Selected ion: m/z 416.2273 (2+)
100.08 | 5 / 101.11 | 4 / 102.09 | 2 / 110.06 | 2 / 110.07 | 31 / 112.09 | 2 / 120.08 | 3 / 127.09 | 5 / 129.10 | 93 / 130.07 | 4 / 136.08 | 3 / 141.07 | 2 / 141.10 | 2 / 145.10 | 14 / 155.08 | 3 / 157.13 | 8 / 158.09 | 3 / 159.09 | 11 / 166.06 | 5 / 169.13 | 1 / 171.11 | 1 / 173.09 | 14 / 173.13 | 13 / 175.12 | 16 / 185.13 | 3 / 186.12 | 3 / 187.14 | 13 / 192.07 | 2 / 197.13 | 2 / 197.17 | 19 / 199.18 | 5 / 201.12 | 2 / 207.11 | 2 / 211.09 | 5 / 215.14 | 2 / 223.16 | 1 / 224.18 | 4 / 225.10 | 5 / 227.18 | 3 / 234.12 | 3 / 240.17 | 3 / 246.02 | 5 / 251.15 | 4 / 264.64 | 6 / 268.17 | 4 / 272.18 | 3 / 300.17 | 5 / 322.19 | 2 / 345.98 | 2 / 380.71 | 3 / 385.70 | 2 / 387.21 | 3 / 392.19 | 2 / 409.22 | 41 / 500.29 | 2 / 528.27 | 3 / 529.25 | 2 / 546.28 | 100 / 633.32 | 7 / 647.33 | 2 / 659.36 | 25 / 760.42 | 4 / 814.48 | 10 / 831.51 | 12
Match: ATIHSFR
Probability: 0.99
PTMs: none; Error: +0.2 ppm; Backbone bonds with an ion: 6 of 6; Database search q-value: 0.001; Peptide ends: one end was not made by the enzyme; Order not fixed by the main ion series: none
Peak assignments: y1 (175.12); y2 (322.19); y3 (409.22); y4 (546.28); y5 (659.36); y6 (760.42); y6^2+ (380.71); b2 (173.09); y1-17 (158.09); y3-17 (392.19); y4-18 (528.27); y4-17 (529.25); y4-18^2+ (264.64); b2-18 (155.08); b3-18 (268.17); a2 (145.10); internal TI-28 (187.14); internal TI-18 (197.13); internal TI (215.14); internal IH-28 (223.16); internal HS (225.10); internal IH (251.15); imm(H) (110.07); imm(R-17) (112.09); imm(F) (120.08)

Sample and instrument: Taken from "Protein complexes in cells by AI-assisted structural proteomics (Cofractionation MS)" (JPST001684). The analysed material came from Bacillus subtilis subsp. subtilis str. 168. Sample details: strain: 168. The digest was prepared with trypsin. The experiment used Q Exactive as its mass spectrometer.